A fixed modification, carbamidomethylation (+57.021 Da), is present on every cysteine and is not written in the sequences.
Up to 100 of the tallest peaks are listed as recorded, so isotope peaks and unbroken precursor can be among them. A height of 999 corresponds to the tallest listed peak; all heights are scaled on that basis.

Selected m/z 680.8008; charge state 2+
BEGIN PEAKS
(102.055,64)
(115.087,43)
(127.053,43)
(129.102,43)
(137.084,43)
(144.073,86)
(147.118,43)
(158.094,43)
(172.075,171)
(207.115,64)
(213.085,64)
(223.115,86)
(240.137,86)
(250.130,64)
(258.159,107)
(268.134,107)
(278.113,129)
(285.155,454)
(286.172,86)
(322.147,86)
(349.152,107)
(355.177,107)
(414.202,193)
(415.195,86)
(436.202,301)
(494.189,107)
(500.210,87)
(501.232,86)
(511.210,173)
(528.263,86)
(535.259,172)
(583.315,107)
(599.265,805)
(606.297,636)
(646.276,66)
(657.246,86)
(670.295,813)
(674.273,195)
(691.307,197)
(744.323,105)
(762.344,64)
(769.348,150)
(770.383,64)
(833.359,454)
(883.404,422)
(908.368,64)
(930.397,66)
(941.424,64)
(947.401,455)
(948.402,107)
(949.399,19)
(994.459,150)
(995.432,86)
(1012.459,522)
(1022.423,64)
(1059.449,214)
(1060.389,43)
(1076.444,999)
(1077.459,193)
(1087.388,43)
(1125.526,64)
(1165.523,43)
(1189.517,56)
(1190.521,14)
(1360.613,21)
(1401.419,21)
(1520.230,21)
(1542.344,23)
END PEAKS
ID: NGLENYAYNM[+15.9949]R (99%)
Elemental formula: C57H85N17O20S; Monoisotopic mass: 1359.5877 Da; Share of listed intensity explained: 68%; Measured neutral mass: 1359.587 Da
Matched peaks: y3 = 436.202, y4 = 599.265, y5 = 670.295, y6 = 833.359, y7 = 947.401, y8 = 1076.444, y9 = 1189.517, b2 = 172.075, b3 = 285.155, b4 = 414.202, b6 = 691.307, b7 = 762.344, y1-NH3 = 158.094, y4-CH4SO = 535.259, y5-CH4SO = 606.297, y7-CH4SO = 883.404, y9-CH4SO = 1125.526, b3-NH3 = 268.134, b5-NH3 = 511.210, b6-NH3 = 674.273, b7-H2O = 744.323, b8-NH3 = 908.368, b9-NH3 = 1022.423, int. NY = 278.113, int. NYA = 349.152, immonium E = 102.055, y7 isotope = 948.402, y7 2nd isotope = 949.399, y9 isotope = 1190.521

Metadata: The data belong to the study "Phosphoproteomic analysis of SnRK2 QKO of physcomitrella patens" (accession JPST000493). Sample details: organism: Physcomitrella patens. The enzyme used for digestion was trypsin. Spectra were acquired on TripleTOF 5600.